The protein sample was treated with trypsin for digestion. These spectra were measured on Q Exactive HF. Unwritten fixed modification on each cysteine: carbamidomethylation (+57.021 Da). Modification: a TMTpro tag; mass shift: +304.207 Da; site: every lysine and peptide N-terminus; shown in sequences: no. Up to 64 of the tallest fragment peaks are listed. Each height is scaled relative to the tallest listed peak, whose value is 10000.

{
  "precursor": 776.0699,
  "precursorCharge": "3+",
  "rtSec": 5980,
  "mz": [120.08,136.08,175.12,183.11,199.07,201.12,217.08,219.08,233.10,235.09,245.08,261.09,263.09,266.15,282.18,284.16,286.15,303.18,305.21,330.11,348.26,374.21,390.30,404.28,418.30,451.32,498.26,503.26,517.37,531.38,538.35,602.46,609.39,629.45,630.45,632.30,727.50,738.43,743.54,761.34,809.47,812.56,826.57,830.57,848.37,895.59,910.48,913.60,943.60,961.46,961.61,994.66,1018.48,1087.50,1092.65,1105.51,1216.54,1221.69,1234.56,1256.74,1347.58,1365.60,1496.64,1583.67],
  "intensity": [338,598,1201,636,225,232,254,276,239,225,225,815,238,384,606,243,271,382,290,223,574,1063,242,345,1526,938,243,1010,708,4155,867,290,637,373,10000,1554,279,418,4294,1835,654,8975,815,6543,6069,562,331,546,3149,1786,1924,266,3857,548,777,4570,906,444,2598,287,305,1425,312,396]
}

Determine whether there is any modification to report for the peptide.
No, none.

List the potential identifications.
LIVISMMESGLSEEEAQR - confident

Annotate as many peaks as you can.
y1 175.12 | y2 303.18 | y3 374.21 | y4 503.26 | y5 632.30 | y6 761.34 | y7 848.37 | y8 961.46 | y9 1018.48 | y10 1105.51 | y11 1234.56 | y12 1365.60 | y13 1496.64 | y14 1583.67 | b1 418.30 | b2 531.38 | b3 630.45 | b4 743.54 | b5 830.57 | b6 961.61 | b7 1092.65 | b8 1221.69 | y2-NH3 286.15 | y10-H2O 1087.50 | y11-H2O 1216.54 | y12-H2O 1347.58 | b5-H2O 812.56 | b6-H2O 943.60 | a1 390.30 | a3 602.46 | int IS-H2O 183.11 | int ES-H2O 199.07 | int IS 201.12 | int ES 217.08 | int SM 219.08 | int ME-CO 233.10 | int MM-CO 235.09 | int ME 261.09 | int MM 263.09 | whole tag 305.21

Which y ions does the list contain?
y1, y2, y3, y4, y5, y6, y7, y8, y9, y10, y11, y12, y13 and y14.